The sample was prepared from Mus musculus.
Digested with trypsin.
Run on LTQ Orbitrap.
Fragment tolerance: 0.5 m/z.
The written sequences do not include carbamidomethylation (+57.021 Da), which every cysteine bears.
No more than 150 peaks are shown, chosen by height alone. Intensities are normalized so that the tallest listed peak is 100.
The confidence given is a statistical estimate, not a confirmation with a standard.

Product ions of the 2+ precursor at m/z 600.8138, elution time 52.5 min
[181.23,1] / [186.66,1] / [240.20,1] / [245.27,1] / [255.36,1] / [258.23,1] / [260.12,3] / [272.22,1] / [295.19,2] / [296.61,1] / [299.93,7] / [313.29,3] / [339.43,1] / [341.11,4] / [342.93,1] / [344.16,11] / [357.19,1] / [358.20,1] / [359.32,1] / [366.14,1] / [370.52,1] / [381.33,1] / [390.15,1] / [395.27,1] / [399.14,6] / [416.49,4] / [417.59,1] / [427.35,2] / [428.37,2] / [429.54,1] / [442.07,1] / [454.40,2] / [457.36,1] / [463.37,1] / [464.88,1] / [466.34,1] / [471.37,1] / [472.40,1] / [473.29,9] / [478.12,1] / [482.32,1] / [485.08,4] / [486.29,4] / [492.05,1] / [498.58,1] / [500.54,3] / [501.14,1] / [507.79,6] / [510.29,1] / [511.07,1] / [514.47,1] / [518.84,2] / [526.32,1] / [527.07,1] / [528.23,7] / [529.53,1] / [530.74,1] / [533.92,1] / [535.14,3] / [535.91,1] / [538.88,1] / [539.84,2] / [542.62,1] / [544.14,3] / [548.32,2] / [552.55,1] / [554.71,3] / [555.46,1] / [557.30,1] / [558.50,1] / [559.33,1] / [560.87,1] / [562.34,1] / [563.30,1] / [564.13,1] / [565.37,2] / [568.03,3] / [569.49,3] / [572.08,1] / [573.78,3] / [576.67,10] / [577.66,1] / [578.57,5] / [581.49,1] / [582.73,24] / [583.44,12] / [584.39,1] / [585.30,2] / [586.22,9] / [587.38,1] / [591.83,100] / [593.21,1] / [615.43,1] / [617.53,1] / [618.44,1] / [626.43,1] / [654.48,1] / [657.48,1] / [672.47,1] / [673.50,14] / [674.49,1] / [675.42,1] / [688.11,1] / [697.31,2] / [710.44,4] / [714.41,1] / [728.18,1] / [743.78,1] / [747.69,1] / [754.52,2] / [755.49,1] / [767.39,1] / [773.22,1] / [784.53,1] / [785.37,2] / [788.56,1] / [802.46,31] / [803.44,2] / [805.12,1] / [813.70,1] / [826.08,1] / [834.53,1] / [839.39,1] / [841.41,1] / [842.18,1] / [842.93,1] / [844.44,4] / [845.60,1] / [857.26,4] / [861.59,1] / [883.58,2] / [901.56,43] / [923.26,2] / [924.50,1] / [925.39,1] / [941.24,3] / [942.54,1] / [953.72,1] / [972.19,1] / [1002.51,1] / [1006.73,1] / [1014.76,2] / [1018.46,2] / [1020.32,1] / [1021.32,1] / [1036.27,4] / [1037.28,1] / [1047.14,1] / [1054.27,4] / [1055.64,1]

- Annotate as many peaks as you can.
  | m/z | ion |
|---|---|
| 344.16 | y2+ |
| 473.29 | y3+ |
| 586.22 | y4+ |
| 673.50 | y5+ |
| 802.46 | y6+ |
| 901.56 | y7+ |
| 507.79 | y8++ |
| 299.93 | b3+ |
| 399.14 | b4+ |
| 528.23 | b5+ |
| 857.26 | b8+ |
| 710.44 | b7-H2O+ |
| 591.83 | precursor-H2O++ |
| 587.38 | y4+ isotope |
| 674.49 | y5+ isotope |
| 803.44 | y6+ isotope |

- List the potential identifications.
  DAIVESIEYR[Label:13C(6)]
Probability correct: 0.99
Alternatives: none close

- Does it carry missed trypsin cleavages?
  No, none.